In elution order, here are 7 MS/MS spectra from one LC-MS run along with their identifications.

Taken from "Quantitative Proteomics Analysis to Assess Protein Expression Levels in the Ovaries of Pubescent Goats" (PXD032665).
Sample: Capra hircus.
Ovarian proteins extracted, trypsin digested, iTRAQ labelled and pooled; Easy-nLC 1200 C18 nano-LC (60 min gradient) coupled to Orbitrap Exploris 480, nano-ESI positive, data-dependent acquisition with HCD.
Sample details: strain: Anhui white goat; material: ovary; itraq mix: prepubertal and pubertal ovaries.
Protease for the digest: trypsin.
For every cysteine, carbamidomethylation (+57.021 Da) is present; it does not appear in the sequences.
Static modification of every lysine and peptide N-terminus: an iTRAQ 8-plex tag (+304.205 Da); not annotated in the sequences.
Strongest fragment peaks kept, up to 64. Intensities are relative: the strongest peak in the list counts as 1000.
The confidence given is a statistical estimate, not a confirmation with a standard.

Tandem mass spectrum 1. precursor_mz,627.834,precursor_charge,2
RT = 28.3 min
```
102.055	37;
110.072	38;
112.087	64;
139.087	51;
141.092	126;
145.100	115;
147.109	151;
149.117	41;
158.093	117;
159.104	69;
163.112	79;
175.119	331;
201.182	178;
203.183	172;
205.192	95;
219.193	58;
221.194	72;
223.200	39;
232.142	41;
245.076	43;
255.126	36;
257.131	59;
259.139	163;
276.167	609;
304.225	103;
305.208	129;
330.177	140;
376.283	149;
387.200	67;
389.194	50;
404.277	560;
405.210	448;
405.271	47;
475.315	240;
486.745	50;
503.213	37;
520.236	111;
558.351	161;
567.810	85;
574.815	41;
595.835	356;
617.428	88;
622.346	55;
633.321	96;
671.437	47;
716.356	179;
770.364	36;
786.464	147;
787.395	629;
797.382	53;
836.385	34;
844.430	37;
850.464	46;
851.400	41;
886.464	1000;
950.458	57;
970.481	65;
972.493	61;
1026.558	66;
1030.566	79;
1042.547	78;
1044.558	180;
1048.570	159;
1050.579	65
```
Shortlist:
1. VAM(ox)IDETR: almost certain, 99%
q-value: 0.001
Residues whose order the peaks leave open: none
Peak assignments:
- y1, 175.12
- y2, 276.17
- y3, 405.21
- y4, 520.24
- y5, 633.32
- y7, 851.40
- b1, 404.28
- b2, 475.32
- b5, 850.46
- y1-NH3, 158.09
- y2-NH3, 259.14
- y3-H2O, 387.20
- y4-NH3, 503.21
- y6-CH4SO, 716.36
- y7-CH4SO, 787.40
- b4-CH4SO, 671.44
- b5-CH4SO, 786.46
- a1, 376.28
- parent-CH4SO(2+), 595.84
- immonium E, 102.06
- immonium R-NH3, 112.09

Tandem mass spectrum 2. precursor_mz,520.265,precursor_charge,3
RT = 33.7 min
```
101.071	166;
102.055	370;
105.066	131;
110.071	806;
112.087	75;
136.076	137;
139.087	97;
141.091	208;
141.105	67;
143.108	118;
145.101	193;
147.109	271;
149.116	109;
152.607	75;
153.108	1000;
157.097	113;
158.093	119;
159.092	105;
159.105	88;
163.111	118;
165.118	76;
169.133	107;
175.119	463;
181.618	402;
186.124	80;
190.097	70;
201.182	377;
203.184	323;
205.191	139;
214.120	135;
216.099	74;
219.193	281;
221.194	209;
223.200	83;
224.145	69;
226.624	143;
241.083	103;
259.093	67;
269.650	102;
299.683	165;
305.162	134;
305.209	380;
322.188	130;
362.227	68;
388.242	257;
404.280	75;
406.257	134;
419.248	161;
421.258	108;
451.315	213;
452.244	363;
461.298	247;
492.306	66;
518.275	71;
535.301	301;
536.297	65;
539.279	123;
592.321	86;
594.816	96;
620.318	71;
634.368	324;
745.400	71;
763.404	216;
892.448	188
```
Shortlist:
1. M(ox)SQEEVNVFR: almost certain, 99%
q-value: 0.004
Residues whose order the peaks leave open: none
Peak assignments:
- y1, 175.12
- y2, 322.19
- y3, 421.26
- y4, 535.30
- y5, 634.37
- y6, 763.40
- y7, 892.45
- b1, 452.24
- b2, 539.28
- y1-NH3, 158.09
- y2-NH3, 305.16
- y4-NH3, 518.28
- y6-H2O, 745.40
- immonium Q, 101.07
- immonium E, 102.06
- immonium R-NH3, 112.09

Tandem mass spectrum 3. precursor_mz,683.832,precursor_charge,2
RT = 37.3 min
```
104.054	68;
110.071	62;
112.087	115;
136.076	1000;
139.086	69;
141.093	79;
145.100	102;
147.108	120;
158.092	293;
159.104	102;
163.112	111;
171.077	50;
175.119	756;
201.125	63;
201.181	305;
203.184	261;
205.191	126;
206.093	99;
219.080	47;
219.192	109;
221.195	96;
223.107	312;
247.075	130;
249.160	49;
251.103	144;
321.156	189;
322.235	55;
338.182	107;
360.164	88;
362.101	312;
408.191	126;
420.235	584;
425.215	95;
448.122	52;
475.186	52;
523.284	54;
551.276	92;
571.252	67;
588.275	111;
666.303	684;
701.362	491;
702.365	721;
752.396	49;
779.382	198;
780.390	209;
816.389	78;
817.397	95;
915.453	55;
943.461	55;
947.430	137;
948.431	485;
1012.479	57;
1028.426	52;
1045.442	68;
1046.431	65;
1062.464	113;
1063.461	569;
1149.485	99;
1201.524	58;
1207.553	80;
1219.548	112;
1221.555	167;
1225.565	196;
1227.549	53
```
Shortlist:
1. DMDLYSYR: almost certain, 99%
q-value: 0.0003
Residues whose order the peaks leave open: none
Peak assignments:
- y1, 175.12
- y2, 338.18
- y3, 425.22
- y4, 588.28
- y5, 701.36
- y6, 816.39
- y7, 947.43
- b1, 420.24
- b2, 551.28
- b3, 666.30
- b4, 779.38
- y1-NH3, 158.09
- y2-NH3, 321.16
- y3-NH3, 408.19
- y4-NH3, 571.25
- a2, 523.28
- internal MD-CO, 219.08
- internal YS-CO, 223.11
- internal MD, 247.08
- internal YS, 251.10
- immonium M, 104.05
- immonium R-NH3, 112.09
- immonium Y, 136.08

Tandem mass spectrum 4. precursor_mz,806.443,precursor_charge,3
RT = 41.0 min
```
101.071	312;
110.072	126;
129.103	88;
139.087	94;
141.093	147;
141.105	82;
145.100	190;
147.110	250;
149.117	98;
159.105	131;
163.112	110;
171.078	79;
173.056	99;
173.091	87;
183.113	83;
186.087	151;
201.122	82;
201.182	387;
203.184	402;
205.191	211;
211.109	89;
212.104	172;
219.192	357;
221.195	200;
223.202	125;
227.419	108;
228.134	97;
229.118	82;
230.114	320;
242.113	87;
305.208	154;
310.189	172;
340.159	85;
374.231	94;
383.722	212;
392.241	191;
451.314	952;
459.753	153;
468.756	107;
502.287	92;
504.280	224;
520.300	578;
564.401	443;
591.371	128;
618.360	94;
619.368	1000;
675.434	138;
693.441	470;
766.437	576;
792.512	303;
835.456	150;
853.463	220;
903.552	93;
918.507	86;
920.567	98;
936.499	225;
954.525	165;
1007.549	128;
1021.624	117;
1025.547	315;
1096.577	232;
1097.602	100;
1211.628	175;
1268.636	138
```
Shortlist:
1. SQVFSTAADGQTQVEIK: almost certain, 99%
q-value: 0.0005
Residues whose order the peaks leave open: none
Peak assignments:
- y1, 451.31
- y2, 564.40
- y3, 693.44
- y4, 792.51
- y5, 920.57
- y6, 1021.62
- b1, 392.24
- b2, 520.30
- b3, 619.37
- b4, 766.44
- b5, 853.46
- b6, 954.53
- b7, 1025.55
- b8, 1096.58
- b9, 1211.63
- b10, 1268.64
- y3-H2O, 675.43
- y5-NH3, 903.55
- b2-H2O, 502.29
- b5-H2O, 835.46
- b6-H2O, 936.50
- b7-H2O, 1007.55
- a3, 591.37
- internal DG, 173.06
- internal TA, 173.09
- internal GQ, 186.09
- internal VE-CO, 201.12
- internal VE-H2O, 211.11
- internal QV, 228.13
- internal VE, 229.12
- internal QT, 230.11
- immonium Q, 101.07
- tag ion, 305.21

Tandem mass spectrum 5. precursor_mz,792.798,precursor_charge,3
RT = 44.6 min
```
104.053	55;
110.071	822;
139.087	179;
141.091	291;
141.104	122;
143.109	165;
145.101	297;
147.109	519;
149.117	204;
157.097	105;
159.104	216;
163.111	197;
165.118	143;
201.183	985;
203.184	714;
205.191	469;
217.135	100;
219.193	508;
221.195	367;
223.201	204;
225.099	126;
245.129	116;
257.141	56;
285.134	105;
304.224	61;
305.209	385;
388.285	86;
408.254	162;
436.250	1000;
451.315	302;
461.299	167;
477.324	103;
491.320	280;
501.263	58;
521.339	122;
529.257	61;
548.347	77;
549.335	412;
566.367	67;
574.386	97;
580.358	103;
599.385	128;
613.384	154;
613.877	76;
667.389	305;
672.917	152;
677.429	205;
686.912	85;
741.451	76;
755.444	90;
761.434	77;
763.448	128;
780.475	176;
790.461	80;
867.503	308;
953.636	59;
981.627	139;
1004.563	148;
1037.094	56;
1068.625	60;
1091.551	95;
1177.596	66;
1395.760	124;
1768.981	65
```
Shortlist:
1. MIKPFFHSLSEK: almost certain, 99%
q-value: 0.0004
Residues whose order the peaks leave open: P4-F5
Peak assignments:
- y1, 451.32
- y2, 580.36
- y3, 667.39
- y4, 780.48
- y5, 867.50
- y6, 1004.56
- y9, 1395.76
- b1, 436.25
- b2, 549.34
- b3, 981.63
- b3(2+), 491.32
- b5(2+), 613.38
- b6(2+), 686.91
- b7(2+), 755.44
- y4-NH3, 763.45
- a1, 408.25
- a2, 521.34
- a3, 953.64
- internal PFFH, 529.26
- internal KPF, 677.43
- immonium M, 104.05
- immonium H, 110.07
- tag ion, 305.21

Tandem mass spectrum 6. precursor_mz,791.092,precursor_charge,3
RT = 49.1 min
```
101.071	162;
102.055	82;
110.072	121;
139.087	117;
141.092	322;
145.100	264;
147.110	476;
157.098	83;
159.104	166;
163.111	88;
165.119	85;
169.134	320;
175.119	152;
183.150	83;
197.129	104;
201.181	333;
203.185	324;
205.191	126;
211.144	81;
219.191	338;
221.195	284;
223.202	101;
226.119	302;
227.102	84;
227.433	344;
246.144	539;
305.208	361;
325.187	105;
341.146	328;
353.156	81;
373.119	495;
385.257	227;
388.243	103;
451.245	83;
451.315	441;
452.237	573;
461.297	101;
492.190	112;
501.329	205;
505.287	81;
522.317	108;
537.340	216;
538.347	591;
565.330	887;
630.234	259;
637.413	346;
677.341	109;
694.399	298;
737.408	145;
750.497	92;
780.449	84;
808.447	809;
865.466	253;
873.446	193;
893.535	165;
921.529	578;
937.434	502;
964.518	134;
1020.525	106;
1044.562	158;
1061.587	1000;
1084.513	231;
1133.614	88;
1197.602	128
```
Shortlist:
1. M(ox)IPCDFLIPVQSQHPIR: almost certain, 99%
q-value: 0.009
Residues whose order the peaks leave open: M1-I2, P3-D5, P9-V10, S12-Q13, P15-I16
Peak assignments:
- y1, 175.12
- y3, 385.26
- y4, 522.32
- y6, 737.41
- y7, 865.47
- y9, 1061.59
- b2, 565.33
- b5, 937.43
- b6, 1084.51
- b7, 1197.60
- y4-NH3, 505.29
- y9-NH3, 1044.56
- b5-CH4SO, 873.45
- a2, 537.34
- internal PVQ, 325.19
- internal SQH, 353.16
- internal PCD, 373.12
- internal PVQSQH, 677.34
- immonium Q, 101.07
- immonium H, 110.07

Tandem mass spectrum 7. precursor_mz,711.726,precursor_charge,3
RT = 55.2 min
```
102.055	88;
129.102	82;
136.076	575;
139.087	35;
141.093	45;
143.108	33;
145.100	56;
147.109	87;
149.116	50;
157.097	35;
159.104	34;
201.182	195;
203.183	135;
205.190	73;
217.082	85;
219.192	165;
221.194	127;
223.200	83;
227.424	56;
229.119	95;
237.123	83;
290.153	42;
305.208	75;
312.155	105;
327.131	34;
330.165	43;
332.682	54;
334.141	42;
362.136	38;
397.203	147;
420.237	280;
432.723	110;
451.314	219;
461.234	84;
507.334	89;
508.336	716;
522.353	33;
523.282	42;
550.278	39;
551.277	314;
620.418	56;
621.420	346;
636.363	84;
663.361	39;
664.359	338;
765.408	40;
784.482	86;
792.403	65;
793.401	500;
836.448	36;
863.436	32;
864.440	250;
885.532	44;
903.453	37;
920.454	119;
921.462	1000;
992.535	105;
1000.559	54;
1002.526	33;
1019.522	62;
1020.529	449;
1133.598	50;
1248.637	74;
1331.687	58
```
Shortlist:
1. DMLEAGVLDTYLGK: almost certain, 99%
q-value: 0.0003
Protein match: T-complex protein 1 subunit theta (CCT8, A0A452F2N4)
Residues whose order the peaks leave open: none
Peak assignments:
- y1, 451.31
- y2, 508.34
- y3, 621.42
- y4, 784.48
- y5, 885.53
- y6, 1000.56
- b1, 420.24
- b2, 551.28
- b3, 664.36
- b4, 793.40
- b5, 864.44
- b6, 921.46
- b7, 1020.53
- b9, 1248.64
- b6-H2O, 903.45
- b7-H2O, 1002.53
- a2, 523.28
- a3, 636.36
- a4, 765.41
- a5, 836.45
- a7, 992.54
- internal GV-CO, 129.10
- internal GV, 157.10
- internal DT, 217.08
- internal LD, 229.12
- internal LDT-H2O, 312.16
- internal LDT, 330.17
- immonium E, 102.06
- immonium Y, 136.08
- tag ion, 305.21